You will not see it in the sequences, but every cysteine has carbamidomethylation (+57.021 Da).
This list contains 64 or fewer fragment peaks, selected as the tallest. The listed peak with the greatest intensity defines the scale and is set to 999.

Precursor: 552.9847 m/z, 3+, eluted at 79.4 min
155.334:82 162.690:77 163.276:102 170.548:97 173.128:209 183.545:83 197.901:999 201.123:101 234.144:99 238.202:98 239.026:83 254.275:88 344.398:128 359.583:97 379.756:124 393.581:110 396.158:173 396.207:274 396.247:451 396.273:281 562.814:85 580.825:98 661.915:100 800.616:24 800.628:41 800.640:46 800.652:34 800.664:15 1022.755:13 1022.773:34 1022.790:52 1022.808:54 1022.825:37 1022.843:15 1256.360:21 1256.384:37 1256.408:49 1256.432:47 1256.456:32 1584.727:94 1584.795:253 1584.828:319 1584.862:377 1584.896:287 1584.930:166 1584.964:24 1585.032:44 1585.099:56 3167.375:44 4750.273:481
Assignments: {"a2": 173.128, "b2": 201.123, "y2": 234.144}
Leading candidate: SLISEITQLDIPISK - tentative, 60%; or none of these - tentative, 40%
Precursor neutral mass: 1655.932 Da

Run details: Sample origin: Schistosoma mansoni. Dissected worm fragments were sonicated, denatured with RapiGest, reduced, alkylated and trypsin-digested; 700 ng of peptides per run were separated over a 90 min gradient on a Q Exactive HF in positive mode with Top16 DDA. The sample: material: esophageal fragment of adult worm; time: adult, 45 days after mouse infection. The peptides result from digestion with trypsin. Instrument for these spectra: Q Exactive HF.